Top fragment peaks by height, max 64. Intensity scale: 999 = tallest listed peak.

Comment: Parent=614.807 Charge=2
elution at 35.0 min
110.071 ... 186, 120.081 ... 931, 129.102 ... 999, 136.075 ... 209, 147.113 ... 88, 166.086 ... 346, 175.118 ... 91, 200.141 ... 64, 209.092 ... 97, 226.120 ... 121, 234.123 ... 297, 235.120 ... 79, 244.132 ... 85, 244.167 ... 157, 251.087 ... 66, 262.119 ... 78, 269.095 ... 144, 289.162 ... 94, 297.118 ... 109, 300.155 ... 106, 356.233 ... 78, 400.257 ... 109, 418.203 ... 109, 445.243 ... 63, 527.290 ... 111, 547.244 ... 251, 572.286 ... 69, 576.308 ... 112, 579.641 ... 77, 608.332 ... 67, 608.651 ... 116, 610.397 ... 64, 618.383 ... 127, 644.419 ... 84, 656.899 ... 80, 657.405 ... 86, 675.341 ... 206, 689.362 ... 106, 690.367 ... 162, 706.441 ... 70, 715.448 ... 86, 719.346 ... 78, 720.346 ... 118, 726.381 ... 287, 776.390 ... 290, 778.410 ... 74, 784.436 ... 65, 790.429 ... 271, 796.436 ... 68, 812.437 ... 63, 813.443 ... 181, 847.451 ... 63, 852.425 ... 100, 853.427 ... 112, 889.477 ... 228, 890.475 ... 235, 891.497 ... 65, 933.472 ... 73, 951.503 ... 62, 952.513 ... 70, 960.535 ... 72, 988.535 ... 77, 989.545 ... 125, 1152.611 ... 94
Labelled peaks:
166.086  y_1
269.095  y_2
356.233  b_3
813.443  b_7
251.087  y_2-H2O
796.436  b_7-NH3
120.081  F immonium
Likeliest peptide: LKNIETNFCF
Match probability: 90%
Molecular formula: C56H85N13O16S; Theoretical neutral mass: 1227.5958 Da; Bond coverage: 4 of 9; Protein match: PDZ/DHR/GLGF domain protein (Amuc_1844, B2UN50); Species: Akkermansia muciniphila; Observed mass: 1227.599 Da; Order not fixed by the main ion series: L1-N3, I4-N7
Likely interfering peptide: NFKAEVYVLTKEEGGR (3+), giving y_1 175.118, b_2 262.119, y_3 289.162, y_4 418.203, y_5 547.244, y_6 675.341, b_6 689.362, y_7 776.390, b_7 852.425, y_8 889.477

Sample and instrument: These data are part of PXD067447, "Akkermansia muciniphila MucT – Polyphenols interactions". Derived from Akkermansia muciniphila ATCC BAA-835. Sample details: strain: MucT (ATCC BAA-835); material: cells; medium: basal medium; treatment: vehicle control; time: 21 h. Protein digestion was performed with trypsin. These are HCD spectra acquired on Orbitrap Exploris 480.